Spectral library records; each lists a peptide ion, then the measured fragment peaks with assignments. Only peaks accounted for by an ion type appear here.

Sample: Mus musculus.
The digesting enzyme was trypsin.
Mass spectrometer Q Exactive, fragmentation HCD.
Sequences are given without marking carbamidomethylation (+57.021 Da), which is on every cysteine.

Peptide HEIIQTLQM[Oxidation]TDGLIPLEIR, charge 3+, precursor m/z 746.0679
175.118 / 19 = y1
267.108 / 18 = b2
288.201 / 21 = y2
311.170 / 42 = b5++
314.192 / 10 = y5++
362.180 / 9 = b3-H2O
380.191 / 14 = b3
493.276 / 18 = b4
621.333 / 16 = b5
627.380 / 100 = y5
704.370 / 12 = b6-H2O
722.381 / 15 = b6
740.462 / 26 = y6
835.466 / 10 = b7
910.565 / 21 = y8
1025.595 / 17 = y9
1126.645 / 11 = y10
Posterior probability: 99%